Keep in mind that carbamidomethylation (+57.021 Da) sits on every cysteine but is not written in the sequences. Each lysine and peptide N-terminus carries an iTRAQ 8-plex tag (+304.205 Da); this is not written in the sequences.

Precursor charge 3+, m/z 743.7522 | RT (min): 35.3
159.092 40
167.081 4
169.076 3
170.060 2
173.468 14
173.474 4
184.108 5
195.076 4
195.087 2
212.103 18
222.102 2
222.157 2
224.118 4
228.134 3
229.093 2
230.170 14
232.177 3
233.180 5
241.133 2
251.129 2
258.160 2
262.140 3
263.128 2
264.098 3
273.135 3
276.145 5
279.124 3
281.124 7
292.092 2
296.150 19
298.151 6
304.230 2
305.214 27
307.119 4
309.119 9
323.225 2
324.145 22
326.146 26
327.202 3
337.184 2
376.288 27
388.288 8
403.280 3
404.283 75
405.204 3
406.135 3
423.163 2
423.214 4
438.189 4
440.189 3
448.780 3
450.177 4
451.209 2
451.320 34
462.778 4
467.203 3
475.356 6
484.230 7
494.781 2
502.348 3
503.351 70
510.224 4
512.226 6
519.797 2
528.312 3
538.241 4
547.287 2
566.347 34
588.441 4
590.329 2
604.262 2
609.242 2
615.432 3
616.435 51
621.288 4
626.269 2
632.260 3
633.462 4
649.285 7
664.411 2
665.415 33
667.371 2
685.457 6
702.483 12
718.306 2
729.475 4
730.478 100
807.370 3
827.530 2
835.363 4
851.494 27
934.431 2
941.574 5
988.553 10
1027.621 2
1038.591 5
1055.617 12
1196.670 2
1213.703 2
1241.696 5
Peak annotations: y1 +K = 451.32 | y2 +D = 566.35 | y3 +V = 665.42 | y4 +W = 851.49 | y5 +H = 988.55 | y5 2+ = 494.78 | b1 +V = 404.28 | b2 +V = 503.35 | b3 +L = 616.44 | b4 +N = 730.48 | b5 +P = 827.53 | b6 +N = 941.57 | b7 +N = 1055.62 | b8 +W = 1241.70 | b7-NH3 = 1038.59 | a1 = 376.29 | a2 = 475.36 | a3 = 588.44 | a4 = 702.48 | a7 = 1027.62 | a8 = 1213.70 | NP-CO internal = 184.11 | NP internal = 212.10 | LN internal = 228.13 | NN internal = 229.09 | WH-CO internal = 296.15 | WH internal = 324.15 | NPN internal = 326.15 | VLN internal = 327.20 | HWV internal = 423.21 | NWH internal = 438.19 | NPNN internal = 440.19 | WHW internal = 510.22 | PNNW internal = 512.23 | HWVD internal = 538.24 | PNNWH internal = 649.29 | PNNWHW internal = 835.36 | imm W = 159.09 | whole tag = 305.21
Leading candidate: VVLNPNNWHWVDK, 99%
Modifications: only the fixed ones | Molecular formula: C90[13C]14H157N27[15N]2O25 | Precursor mass error: +1.4 ppm | Share of listed intensity explained: 77% | Backbone bonds with an ion: 12 of 12 | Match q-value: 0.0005 | Organism: Saccharomyces cerevisiae | Stretches of unproven order: none

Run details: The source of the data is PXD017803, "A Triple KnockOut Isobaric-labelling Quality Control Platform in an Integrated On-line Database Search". Derived from Saccharomyces cerevisiae. The proteins underwent trypsin digestion. Fragmentation = HCD.